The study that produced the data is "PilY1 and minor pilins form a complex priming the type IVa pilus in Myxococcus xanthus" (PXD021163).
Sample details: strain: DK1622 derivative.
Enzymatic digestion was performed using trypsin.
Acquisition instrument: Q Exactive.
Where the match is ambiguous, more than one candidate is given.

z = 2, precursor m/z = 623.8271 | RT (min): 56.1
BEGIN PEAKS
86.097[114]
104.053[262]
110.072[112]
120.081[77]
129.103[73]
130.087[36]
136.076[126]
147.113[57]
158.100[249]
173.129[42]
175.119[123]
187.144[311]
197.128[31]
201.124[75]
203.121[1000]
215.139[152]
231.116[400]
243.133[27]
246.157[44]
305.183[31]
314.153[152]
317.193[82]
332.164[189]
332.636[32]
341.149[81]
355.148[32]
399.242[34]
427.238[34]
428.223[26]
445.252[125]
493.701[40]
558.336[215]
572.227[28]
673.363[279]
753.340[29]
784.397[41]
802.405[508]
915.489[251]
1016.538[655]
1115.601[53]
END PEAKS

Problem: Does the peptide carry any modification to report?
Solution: No, none.

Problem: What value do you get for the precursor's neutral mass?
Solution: Subtract 1.00728 from the m/z and multiply the result by 2: 1245.640 Da.

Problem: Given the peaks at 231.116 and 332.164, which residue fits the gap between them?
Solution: Gap: 101.048 | Match: threonine (T) | Residue mass: 101.048

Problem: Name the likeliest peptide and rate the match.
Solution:
  MVTLEDIQAAR: 0.99

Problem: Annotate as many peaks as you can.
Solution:
a2: 203.121
y9: 1016.538
b7: 802.405
b2: 231.116
int. TL-CO: 187.144
y6: 673.363
M immonium: 104.053
y8: 915.489
y5: 558.336
b3: 332.164
b3-H2O: 314.153
int. TL: 215.139
b4: 445.252
y1: 175.119
L/I immonium: 86.097
y3: 317.193
int. VT: 201.124
y10: 1115.601
y2: 246.157
int. VT-CO: 173.129
b7-H2O: 784.397
b4-H2O: 427.238
int. TL-H2O: 197.128
int. LE: 243.133
y4-NH3: 428.223

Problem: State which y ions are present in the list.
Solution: y1, y2, y3, y5, y6, y8, y9 and y10.